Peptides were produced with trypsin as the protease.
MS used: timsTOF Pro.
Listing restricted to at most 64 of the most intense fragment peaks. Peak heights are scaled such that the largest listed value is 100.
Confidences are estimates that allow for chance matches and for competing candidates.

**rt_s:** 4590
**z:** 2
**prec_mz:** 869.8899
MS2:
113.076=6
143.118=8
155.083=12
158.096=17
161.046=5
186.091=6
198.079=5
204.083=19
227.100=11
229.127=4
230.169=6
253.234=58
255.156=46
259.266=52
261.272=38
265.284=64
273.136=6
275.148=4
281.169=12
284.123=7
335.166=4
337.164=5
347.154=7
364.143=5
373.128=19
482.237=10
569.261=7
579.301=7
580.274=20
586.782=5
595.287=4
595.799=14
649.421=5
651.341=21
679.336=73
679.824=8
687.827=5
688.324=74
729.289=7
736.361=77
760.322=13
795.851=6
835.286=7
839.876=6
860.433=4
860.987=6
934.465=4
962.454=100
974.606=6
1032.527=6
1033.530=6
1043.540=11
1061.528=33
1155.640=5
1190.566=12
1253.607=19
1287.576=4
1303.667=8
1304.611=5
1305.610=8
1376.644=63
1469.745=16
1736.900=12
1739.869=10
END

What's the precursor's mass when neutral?
Neutral mass: 1737.765 Da; formula: (m/z − 1.00728) × 2.

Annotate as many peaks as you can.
{"b2": 580.274, "b3": 679.336, "b4": 736.361, "b6": 962.454, "b7": 1061.528, "b8": 1190.566, "b9": 1304.611, "b9-NH3": 1287.576, "a3": 651.341, "a6": 934.465, "a7": 1033.530, "int GPE": 284.123, "b9 isotope": 1305.610}

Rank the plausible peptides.
  (tmtpro)-DC(cam)VGPEVENAC(cam)AN (near certain, 99%)

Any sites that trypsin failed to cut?
There are none.

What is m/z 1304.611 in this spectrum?
The annotation at m/z 1304.611 is b9, which stands for the first 9 residues (DCVGPEVEN), charge 1+.

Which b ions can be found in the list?
b2, b3, b4, b6, b7, b8 and b9.